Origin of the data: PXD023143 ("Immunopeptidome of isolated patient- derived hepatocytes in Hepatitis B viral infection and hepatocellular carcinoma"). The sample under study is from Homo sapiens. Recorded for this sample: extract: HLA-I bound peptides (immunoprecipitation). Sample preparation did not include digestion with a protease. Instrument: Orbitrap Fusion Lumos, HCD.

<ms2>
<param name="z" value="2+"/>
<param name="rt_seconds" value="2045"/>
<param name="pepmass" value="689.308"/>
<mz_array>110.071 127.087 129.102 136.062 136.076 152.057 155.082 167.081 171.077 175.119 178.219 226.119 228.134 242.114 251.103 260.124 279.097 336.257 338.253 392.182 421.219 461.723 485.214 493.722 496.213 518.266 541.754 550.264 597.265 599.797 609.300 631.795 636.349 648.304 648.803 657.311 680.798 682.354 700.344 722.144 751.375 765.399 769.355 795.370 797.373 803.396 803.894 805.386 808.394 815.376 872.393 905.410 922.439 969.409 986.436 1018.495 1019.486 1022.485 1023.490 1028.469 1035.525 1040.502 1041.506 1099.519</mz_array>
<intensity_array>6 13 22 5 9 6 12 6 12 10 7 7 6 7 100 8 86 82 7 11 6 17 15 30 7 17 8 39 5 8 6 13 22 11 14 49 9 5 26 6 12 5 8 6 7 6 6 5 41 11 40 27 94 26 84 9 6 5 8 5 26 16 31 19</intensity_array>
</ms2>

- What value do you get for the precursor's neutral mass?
  It comes to 1376.601 Da, via (m/z − 1.00728) × 2.

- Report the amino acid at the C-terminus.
  That is arginine (R).

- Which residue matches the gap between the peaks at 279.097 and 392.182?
  Delta = 113.085; match: leucine or isoleucine (L/I) (residue mass 113.084).

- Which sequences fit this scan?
  DYINGDSKYM(ox)R
Posterior probability: 99%

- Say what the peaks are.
  175.119,y1+
485.214,y3+
700.344,y5+
815.376,y6+
872.393,y7+
986.436,y8+
493.722,y8++
1099.519,y9+
550.264,y9++
631.795,y10++
279.097,b2+
392.182,b3+
421.219,y3-CH4SO+
636.349,y5-CH4SO+
751.375,y6-CH4SO+
808.394,y7-CH4SO+
922.439,y8-CH4SO+
969.409,y8-NH3+
461.723,y8-CH4SO++
1035.525,y9-CH4SO+
518.266,y9-CH4SO++
541.754,y9-NH3++
599.797,y10-CH4SO++
251.103,a2+
657.311,parent-CH4SO++
680.798,parent-NH3++
228.134,int. IN
136.076,imm. Y

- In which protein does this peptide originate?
  Protein mono-ADP-ribosyltransferase PARP11 (PARP11, Q9NR21), residues 286 to 296.